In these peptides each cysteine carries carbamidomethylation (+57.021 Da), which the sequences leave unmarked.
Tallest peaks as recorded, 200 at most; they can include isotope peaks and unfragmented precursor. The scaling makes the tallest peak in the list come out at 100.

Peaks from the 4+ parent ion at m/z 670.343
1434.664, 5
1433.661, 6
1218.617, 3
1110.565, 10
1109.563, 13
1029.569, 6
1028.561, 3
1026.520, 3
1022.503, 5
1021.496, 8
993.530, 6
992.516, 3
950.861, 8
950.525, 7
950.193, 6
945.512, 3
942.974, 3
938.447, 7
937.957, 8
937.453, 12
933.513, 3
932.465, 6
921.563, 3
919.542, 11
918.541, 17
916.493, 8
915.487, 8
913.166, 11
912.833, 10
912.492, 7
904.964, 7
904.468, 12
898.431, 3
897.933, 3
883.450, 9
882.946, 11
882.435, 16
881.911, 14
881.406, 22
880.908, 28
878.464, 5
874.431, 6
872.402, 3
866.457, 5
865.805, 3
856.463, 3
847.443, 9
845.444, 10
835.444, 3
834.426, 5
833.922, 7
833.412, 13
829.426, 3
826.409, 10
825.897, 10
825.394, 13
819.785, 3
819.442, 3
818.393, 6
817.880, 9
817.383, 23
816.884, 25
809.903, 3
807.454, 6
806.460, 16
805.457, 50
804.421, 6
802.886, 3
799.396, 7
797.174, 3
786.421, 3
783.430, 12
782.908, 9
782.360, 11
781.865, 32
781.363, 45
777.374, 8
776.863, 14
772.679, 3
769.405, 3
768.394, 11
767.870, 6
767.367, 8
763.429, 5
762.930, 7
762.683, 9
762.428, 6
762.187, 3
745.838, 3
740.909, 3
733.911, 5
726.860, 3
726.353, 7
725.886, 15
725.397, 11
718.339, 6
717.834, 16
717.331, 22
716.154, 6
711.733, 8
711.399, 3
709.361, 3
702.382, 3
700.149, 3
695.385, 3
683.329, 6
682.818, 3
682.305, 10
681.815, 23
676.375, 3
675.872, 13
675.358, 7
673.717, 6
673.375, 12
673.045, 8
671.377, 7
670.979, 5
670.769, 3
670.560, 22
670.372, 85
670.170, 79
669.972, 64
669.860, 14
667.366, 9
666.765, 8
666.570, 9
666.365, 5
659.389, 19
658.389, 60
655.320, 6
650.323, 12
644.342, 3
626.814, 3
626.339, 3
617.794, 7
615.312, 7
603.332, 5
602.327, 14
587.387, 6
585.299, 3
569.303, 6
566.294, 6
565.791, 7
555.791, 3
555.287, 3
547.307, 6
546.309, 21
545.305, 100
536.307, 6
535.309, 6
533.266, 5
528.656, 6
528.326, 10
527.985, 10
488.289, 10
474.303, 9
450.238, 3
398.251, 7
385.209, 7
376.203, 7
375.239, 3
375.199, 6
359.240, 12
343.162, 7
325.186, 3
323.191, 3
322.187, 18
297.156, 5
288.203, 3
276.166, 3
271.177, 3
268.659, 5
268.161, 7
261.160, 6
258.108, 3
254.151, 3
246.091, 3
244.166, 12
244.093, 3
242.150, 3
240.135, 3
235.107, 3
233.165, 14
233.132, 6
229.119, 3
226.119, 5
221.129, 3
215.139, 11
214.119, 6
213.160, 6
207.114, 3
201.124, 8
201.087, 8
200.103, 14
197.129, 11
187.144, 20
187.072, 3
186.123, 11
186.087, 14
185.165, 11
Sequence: AGAPVGFHHFPDEAQAQLFIGEALR (prob. 0.99)
Elemental formula: C123H180N34O34; Explained intensity: 35%; Cleavages seen: 14 of 24; Observed mass: 2677.343 Da; Order not shown by the fragments: A1-A3, V5-H9, P11-E13, G21-E22, L24-R25
Annotation: 545.305 [y5] | 658.389 [y6] | 805.457 [y7] | 781.363 [b15++] | 781.865 [b15++ iso1] | 880.908 [b17++] | 816.884 [b16++] | 817.383 [b16++ iso1] | 681.815 [b13++] | 717.331 [b14++] | 881.406 [b17++ iso1] | 546.309 [y5 iso1] | 659.389 [y6 iso1] | 918.541 [y8] | 717.834 [b14++ iso1] | 806.460 [y7 iso1] | 200.103 [b3] | 881.911 [b17++ iso2] | 937.453 [b18++] | 359.240 [y3] | 782.360 [b15++ iso2] | 919.542 [y8 iso1] | 817.880 [b16++ iso2] | 1021.496 [b10] | 937.957 [b18++ iso1] | 718.339 [b14++ iso2] | 1029.569 [y9-NH3] | 874.431 [b9] | 1433.661 [b14] | 547.307 [y5 iso2] | 1022.503 [b10 iso1] | 1434.664 [b14 iso1] | 297.156 [b4] | 226.119 [int GAP] | 254.151 [int PVG] | 872.402 [b17-NH3++] | 258.108 [int GEA] | 325.186 [int GAPV] | 271.177 [y2-NH3] | 288.203 [y2] | 829.426 [y15++]

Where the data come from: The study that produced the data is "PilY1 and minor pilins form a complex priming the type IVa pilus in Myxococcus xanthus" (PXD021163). In terms of species, the sample is from Myxococcus xanthus DK 1622. Recorded for this sample: strain: DK1622 derivative. The digestion used trypsin. MS/MS acquired on Q Exactive.